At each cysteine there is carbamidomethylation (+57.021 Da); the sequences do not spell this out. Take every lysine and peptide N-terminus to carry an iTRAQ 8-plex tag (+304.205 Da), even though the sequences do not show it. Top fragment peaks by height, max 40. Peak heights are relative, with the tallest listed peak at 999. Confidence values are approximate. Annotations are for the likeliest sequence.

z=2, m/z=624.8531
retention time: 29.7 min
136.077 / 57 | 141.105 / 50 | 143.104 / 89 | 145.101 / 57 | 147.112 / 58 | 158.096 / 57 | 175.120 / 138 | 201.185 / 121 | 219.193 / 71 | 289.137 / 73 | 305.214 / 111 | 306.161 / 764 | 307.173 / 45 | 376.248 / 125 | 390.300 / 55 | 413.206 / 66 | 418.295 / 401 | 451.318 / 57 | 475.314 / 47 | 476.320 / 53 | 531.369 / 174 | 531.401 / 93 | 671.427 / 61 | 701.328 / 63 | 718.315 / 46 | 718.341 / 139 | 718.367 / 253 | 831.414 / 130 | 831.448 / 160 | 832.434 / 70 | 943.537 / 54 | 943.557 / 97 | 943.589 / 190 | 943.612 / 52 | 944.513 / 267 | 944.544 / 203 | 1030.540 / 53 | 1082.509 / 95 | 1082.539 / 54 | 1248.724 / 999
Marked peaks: y1 +R (175.120) | y2 +M (306.161) | y6 (718.367) | y7 +L (831.448) | b1 +I (418.295) | b6 (943.589) | y1-NH3 (158.096) | y2-NH3 (289.137) | y6-NH3 (701.328) | a1 (390.300) | int. PSLD (413.206) | intact tag (305.214)
Peptide call: ILPSLDMR
Confidence: fairly confident, 90%
Mods: only the fixed ones
Precursor error: -23.8 ppm
Matched intensity: 41%
Backbone bonds with an ion: 4 of 7
Stretches of unproven order: P3-D6

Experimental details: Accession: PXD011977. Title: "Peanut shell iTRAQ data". This sample is of Arachis hypogaea origin. The sample: run type: fraction series; material: shell; extract: high-pH reversed-phase peptide fraction; itraq channels: mixed treatment conditions. Enzyme: trypsin. The data come from TripleTOF 5600.